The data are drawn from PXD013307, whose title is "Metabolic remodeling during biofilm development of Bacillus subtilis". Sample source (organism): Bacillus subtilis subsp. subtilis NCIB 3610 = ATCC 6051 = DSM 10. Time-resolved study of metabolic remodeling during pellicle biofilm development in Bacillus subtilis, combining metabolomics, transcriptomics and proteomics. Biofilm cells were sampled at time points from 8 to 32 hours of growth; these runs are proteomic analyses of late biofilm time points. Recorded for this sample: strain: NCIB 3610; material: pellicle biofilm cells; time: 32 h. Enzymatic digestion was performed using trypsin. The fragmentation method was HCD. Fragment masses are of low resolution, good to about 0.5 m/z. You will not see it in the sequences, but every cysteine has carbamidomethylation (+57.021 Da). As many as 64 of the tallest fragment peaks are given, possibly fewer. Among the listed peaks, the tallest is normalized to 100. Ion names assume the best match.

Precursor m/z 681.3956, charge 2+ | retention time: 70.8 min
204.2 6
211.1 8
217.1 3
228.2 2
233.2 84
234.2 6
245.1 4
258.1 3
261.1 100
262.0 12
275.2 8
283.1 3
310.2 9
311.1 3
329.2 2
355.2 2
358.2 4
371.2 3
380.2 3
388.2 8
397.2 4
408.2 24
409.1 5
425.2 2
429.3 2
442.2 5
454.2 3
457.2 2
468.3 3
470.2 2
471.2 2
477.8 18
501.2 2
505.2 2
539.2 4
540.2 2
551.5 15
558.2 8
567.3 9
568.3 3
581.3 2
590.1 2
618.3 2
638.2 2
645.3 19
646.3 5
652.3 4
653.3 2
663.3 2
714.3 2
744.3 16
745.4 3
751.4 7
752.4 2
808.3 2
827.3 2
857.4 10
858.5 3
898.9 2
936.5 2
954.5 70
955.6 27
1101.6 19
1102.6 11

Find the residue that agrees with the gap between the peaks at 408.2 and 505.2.
Between the peaks lies a gap of 97.0, matching proline (P), for which the residue mass is 97.1.

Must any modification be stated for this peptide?
None.

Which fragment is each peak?
y2 +GK 204.2, y3 +A 275.2, y4 +L 388.2, y5 +L 501.2, y6 +G 558.2, y7 +S 645.3, y8 +V 744.3, y9 +L 857.4, y10 +P 954.5, y10(2+) 477.8, y11 +F 1101.6, y11(2+) 551.5, b2 +PY 261.1, b3 +F 408.2, b4 +P 505.2, y3-17 258.1, y4-17 371.2, a2 233.2, a3 380.2, b3+i 409.1, y7+i 646.3, y8+i 745.4, y9+i 858.5, y10+i 955.6, y11+i 1102.6

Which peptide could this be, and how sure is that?
PYFPLVSGLLAGK (secure)

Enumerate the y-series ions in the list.
y2, y3, y4, y5, y6, y7, y8, y9, y10 and y11.